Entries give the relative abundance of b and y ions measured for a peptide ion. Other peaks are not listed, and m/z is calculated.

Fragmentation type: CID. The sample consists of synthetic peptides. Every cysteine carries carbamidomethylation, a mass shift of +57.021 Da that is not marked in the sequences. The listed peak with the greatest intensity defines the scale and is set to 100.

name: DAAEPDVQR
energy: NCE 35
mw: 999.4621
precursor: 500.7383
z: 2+
mz: [175.119,187.071,258.108,259.140,303.178,307.666,372.188,387.151,402.246,407.706,443.225,484.204,517.273,599.231,614.326,698.299,743.368,814.405,826.358]
intensity: [1,8,15,1,2,5,2,48,1,12,1,1,1,1,100,1,15,7,1]
assignment: ["y1","b2","b3","y4 2+","y2","y5 2+","y6 2+","b4","y3","y7 2+","y8 2+","b5","y4","b6","y5","b7","y6","y7","b8"]

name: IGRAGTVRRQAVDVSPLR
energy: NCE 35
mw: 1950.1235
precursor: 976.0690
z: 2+
mz: [288.203,327.214,385.256,398.251,455.272,472.288,484.299,492.777,556.320,570.828,571.356,583.847,633.381,648.878,655.389,686.383,690.895,698.413,740.429,777.447,783.945,785.452,811.490,812.966,832.471,856.489,889.013,891.016,967.591,984.547,1095.649,1140.648,1166.687,1265.755,1296.750,1380.782,1395.818,1479.850,1496.866,1553.887,1566.882,1624.924,1663.935,1777.019]
intensity: [1,2,2,1,2,5,1,1,1,1,68,1,3,1,1,4,13,1,3,1,1,2,7,4,3,4,100,7,89,6,1,6,1,5,2,32,2,4,1,1,1,1,1,1]
assignment: ["y2","b3","y3","b4","b5","y4","b9 2+","y9 2+","b6","y10 2+","y5","b11 2+","b12 2+","y11 2+","b7","y6","b13 2+","y12 2+","b14 2+","y14 2+","b15 2+","y7","b8","y15 2+","b16 2+","y8","b17 2+","y16 2+","b9","y9","b10","y10","b11","b12","y11","b13","y12","b14","y13","y14","b15","y15","b16","b17"]

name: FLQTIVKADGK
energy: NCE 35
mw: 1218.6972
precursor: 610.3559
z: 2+
mz: [204.134,259.650,261.160,309.184,319.161,365.727,389.218,390.198,416.250,480.280,490.266,518.293,536.822,537.303,603.350,617.362,702.419,730.446,830.513,831.493,901.551,959.552,1016.578,1072.636,1073.599]
intensity: [38,1,17,1,8,1,17,23,3,53,15,28,22,22,5,45,7,31,3,79,10,42,100,2,9]
assignment: ["y2","y5 2+","b2","y6 2+","y3","y7 2+","b3","y4","y8 2+","y9 2+","b4","y5","y10 2+","b10 2+","b5","y6","b6","y7","b7","y8","b8","y9","b9","y10","b10"]

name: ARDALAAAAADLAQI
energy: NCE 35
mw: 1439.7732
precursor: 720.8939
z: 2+
mz: [228.146,260.160,331.198,343.172,406.225,414.210,444.282,499.257,527.294,555.799,559.309,591.317,598.331,630.346,655.347,669.368,685.375,701.383,740.405,772.420,811.442,843.457,882.479,914.494,997.506,1027.578,1098.615,1110.590,1181.627,1213.642,1309.686]
intensity: [1,14,11,4,2,5,7,45,30,84,16,38,56,24,85,47,4,39,68,27,62,17,65,15,46,4,1,57,100,1,3]
assignment: ["b2","y2","y3","b3","b9 2+","b4","y4","b11 2+","b5","b12 2+","y5","b13 2+","b6","y6","b14 2+","b7","y14 2+","y7","b8","y8","b9","y9","b10","y10","b11","y11","y12","b12","b13","y13","b14"]

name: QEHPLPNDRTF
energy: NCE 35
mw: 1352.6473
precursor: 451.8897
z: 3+
mz: [166.086,198.087,212.121,246.614,258.108,267.134,303.156,326.656,351.682,375.182,395.167,408.704,423.235,431.725,466.217,480.251,492.220,538.262,544.268,548.780,594.791,605.304,613.302,652.305,702.357,749.358,816.400,862.442,931.427]
intensity: [7,1,2,1,1,3,10,1,2,100,11,3,5,7,1,8,6,6,1,9,13,25,8,6,1,30,1,1,1]
assignment: ["y1","b3 2+","y3 2+","b4 2+","b2","y2","b5 2+","y5 2+","b6 2+","y6 2+","b3","b7 2+","y3","y7 2+","b8 2+","y8 2+","b4","y4","b9 2+","y9 2+","b10 2+","b5","y10 2+","y5","b6","y6","b7","y7","b8"]

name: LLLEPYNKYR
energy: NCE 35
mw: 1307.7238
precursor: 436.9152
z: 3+
mz: [175.119,227.175,233.642,290.664,338.182,340.259,372.195,420.722,466.277,469.302,485.243,566.355,567.813,580.320,598.327,729.418,743.383,840.436,843.461,969.479]
intensity: [2,100,1,1,2,8,1,61,1,5,35,1,1,1,71,1,1,12,1,1]
assignment: ["y1","b2","y3 2+","y4 2+","y2","b3","y5 2+","y6 2+","y3","b4","y7 2+","b5","b9 2+","y4","y9 2+","b6","y5","y6","b7","y7"]

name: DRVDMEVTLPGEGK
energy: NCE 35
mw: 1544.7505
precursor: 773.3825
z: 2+
mz: [272.135,333.177,351.195,371.204,390.198,423.195,473.719,486.231,487.251,530.261,578.787,588.284,600.335,607.298,617.271,700.330,701.383,715.869,746.314,800.451,845.382,929.494,946.430,1059.514,1060.534,1156.567,1175.561,1213.588,1274.630,1342.631,1399.652]
intensity: [1,2,1,3,4,1,2,17,87,1,1,2,11,1,3,3,12,49,19,7,14,7,18,100,55,2,2,4,2,18,5]
assignment: ["b2","y3","y7 2+","b3","y4","b7 2+","b8 2+","b4","y5","b9 2+","b10 2+","y11 2+","y6","b11 2+","b5","b13 2+","y7","y13 2+","b6","y8","b7","y9","b8","b9","y10","b10","y11","b11","y12","b12","b13"]

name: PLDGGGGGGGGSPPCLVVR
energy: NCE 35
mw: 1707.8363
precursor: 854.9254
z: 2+
mz: [274.187,326.171,373.256,383.193,440.214,486.340,497.235,521.279,554.257,578.301,606.811,611.278,635.322,646.370,663.833,668.300,692.344,725.321,743.423,749.857,782.343,806.399,840.476,869.375,927.508,966.428,984.530,1041.551,1063.480,1098.572,1155.594,1212.615,1223.511,1269.637,1326.658,1336.595,1383.680,1435.663,1498.707,1534.732,1611.791]
intensity: [3,6,5,3,2,3,2,1,3,1,1,1,1,2,1,2,2,3,10,3,3,4,100,11,12,2,13,13,1,15,12,11,2,8,5,2,10,4,6,6,1]
assignment: ["y2","b3","y3","b4","b5","y4","b6","y10 2+","b7","y12 2+","y13 2+","b8","y14 2+","y5","y15 2+","b9","y16 2+","b10","y6","y17 2+","b11","y18 2+","y7","b12","y8","b13","y9","y10","b14","y11","y12","y13","b15","y14","y15","b16","y16","b17","y17","b18","y18"]